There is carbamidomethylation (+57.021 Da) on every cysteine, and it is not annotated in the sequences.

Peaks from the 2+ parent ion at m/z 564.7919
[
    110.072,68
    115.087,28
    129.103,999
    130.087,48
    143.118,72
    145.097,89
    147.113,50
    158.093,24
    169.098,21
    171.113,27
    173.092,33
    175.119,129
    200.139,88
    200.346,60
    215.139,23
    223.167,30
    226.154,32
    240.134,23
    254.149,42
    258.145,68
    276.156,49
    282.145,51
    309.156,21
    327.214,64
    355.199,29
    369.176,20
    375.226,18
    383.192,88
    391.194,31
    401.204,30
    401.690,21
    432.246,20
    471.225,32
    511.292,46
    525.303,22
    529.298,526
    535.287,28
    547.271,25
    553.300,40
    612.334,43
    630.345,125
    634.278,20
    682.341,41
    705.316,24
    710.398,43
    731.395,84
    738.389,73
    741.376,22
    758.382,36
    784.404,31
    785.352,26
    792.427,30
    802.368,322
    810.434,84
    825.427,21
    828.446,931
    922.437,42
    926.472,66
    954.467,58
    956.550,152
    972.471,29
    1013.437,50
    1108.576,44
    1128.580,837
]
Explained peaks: 143.118 a2, 158.093 y1-NH3, 171.113 b2, 175.119 y1, 327.214 b3, 391.194 y3, 401.690 y7²⁺, 471.225 y8-NH3²⁺, 634.278 y5, 705.316 y6, 710.398 a7, 738.389 b7, 802.368 y7, 825.427 b8, 926.472 a9, 954.467 b9, 1128.580 precursor
First choice: GLRPANESER (confidence 90%)
Monoisotopic mass: 1127.5683 Da | Error: +0.8 ppm | From protein: Probable serine hydrolase isoform X3 (LOC409335, A0A7M7L671) | Residues: 279-288 | Protein's organism: Apis mellifera | Order not shown by the fragments: G1-L2, N6-E7
Probably co-isolated: TAKPTTPGVEK, charge 2, m/z 564.82; its peaks: 147.113 y1, 173.092 b2, 276.156 y2, 375.226 y3, 432.246 y4, 529.298 y5, 630.345 y6, 731.395 y7, 828.446 y8

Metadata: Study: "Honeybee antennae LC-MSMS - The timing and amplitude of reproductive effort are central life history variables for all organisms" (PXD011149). Origin (species): Apis mellifera. The study asks why honey bees selected for royal jelly production raise far more queens, focusing on sensory differences in nurse bees. Antennal proteomes of nurse bees from unselected Italian bees and royal jelly bees (3 colonies each) were compared by label-free quantification. Peptides were generated by digestion with trypsin. What were the spectra measured on? Q Exactive.